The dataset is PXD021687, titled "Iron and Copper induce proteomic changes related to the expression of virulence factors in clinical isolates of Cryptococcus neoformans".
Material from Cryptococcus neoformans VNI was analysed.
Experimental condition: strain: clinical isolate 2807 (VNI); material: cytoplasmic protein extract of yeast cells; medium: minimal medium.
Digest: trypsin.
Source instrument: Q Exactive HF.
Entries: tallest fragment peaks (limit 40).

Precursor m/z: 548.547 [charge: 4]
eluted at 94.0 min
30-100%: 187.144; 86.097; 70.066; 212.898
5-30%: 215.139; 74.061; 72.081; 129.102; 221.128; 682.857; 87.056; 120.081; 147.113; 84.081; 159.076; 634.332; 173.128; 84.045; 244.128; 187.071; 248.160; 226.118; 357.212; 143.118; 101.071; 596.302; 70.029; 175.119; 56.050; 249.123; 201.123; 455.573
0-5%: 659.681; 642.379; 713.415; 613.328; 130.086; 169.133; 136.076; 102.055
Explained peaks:
70.066: imm. P
74.061: y1²⁺
84.045: imm. E-H2O
84.081: imm. K-NH3
86.097: imm. L/I
87.056: imm. N
102.055: imm. E
120.081: imm. F
129.102: y1-H2O
130.086: y1-NH3
147.113: y1
187.144: a2
215.139: b2
244.128: internal DK
248.160: y2
357.212: b7²⁺
455.573: y11³⁺
634.332: y10²⁺
642.379: b6
659.681: y17³⁺
682.857: y11²⁺
713.415: b7
Ranking:
1) TLDKLAANPPEEFKEFLTK	highly likely
Explained intensity: 71% | Cleavages seen: 7 of 18 | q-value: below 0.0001 | Species: Cryptococcus neoformans | Residues whose order the peaks leave open: T1-L2, D3-A6, P10-L17